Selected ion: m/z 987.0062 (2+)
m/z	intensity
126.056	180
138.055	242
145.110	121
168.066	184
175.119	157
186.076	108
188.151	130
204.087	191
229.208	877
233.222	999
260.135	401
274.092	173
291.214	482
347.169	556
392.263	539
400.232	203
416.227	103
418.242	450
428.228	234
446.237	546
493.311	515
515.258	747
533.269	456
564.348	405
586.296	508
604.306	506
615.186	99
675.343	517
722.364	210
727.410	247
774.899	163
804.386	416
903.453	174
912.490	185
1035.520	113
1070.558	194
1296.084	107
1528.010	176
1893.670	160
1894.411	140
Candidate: (itraq4)-DSVSAAEVGTGQYATTK(itraq4) (prob. 99%)
Chemical formula: C78[13C]6H137N21[15N]2O31 | Theoretical neutral mass: 1971.9993 Da | Explained intensity: 63% | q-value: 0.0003 | Observed mass: 1971.998 Da | Order taken from the database: G9-T10, G11-Q12
Ions assigned: 145.110: tag ion, 260.135: b1, 291.214: y1, 347.169: b2, 392.263: y2, 418.242: a3, 428.228: b3-H2O, 446.237: b3, 493.311: y3, 515.258: b4-H2O, 533.269: b4, 564.348: y4, 586.296: b5-H2O, 604.306: b5, 675.343: b6, 727.410: y5, 804.386: b7, 903.453: b8, 912.490: y7, 1070.558: y9

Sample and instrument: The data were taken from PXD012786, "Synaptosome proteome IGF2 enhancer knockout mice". Sample from Mus musculus. Peptides were produced with trypsin as the protease. Acquisition was done on Q Exactive.